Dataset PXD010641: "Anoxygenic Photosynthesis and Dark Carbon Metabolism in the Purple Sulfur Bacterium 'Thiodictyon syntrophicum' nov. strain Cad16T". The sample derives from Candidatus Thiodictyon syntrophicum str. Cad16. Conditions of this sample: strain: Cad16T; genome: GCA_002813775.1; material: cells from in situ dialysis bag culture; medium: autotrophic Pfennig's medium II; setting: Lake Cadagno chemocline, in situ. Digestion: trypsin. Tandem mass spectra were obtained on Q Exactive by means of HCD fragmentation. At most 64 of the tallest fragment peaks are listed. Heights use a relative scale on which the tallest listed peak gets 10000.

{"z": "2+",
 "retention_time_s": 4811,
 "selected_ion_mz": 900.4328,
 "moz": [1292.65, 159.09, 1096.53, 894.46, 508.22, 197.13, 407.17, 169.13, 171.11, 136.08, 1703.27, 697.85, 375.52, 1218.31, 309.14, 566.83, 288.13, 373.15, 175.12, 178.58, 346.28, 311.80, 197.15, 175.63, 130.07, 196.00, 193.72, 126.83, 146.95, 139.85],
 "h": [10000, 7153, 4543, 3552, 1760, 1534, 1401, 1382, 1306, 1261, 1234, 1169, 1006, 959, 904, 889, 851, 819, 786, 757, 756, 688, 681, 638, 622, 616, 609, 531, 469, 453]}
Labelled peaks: 175.12 (y1 +R) | 894.46 (y8) | 1096.53 (y10 +SD) | 1292.65 (y12 +PV) | 407.17 (b3 +YGW) | 508.22 (b4 +T) | 169.13 (int PV-CO) | 197.13 (int PV) | 288.13 (int WT) | 136.08 (Imm-Y) | 159.09 (Imm-W)
Candidate: YGWTPVSDTGEATLFR
How sure: probable, 90%
Calculated mass: 1798.8526 Da
Bond coverage: 5 of 15
Source protein: Uncharacterized protein (THSYN_17295, A0A2K8UAC7)
Taxon: Candidatus Thiodictyon
Precursor neutral mass: 1798.851 Da